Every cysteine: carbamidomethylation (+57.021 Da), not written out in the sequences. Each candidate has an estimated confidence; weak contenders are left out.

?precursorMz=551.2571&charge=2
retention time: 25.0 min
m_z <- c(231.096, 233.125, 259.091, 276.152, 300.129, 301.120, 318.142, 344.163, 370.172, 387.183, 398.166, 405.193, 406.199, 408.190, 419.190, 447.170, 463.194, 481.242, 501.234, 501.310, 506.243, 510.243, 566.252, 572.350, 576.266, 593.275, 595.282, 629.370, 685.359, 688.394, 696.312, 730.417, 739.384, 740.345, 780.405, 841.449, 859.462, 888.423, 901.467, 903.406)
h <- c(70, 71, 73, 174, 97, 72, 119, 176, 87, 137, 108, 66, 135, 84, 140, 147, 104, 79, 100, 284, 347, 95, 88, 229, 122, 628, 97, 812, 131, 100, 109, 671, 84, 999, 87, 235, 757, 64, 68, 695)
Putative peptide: TPYFSTEEK
Confidence in the match: 0.99
Chemical formula: C50H72N10O18
Calculated mass: 1100.5026 Da
Precursor error: -2.7 ppm
Intensity explained: 41%
Bond coverage: 6 of 8
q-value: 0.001
Source protein: Alpha-2-macroglobulin (LOC113115116, A0A6P6QYB1)
Residues: 436-444
Order not shown by the fragments: T1-P2, E8-K9
Identified fragments:
y2: 276.152
b3-18: 344.163
y3-18: 387.183
internal YFS: 398.166
y3: 405.193
internal PYF: 408.190
internal STEE: 447.170
y4: 506.243
y5: 593.275
y6: 740.345
y7: 903.406

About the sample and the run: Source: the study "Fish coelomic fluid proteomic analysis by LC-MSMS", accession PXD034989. Digest: trypsin. Which instrument? timsTOF Pro.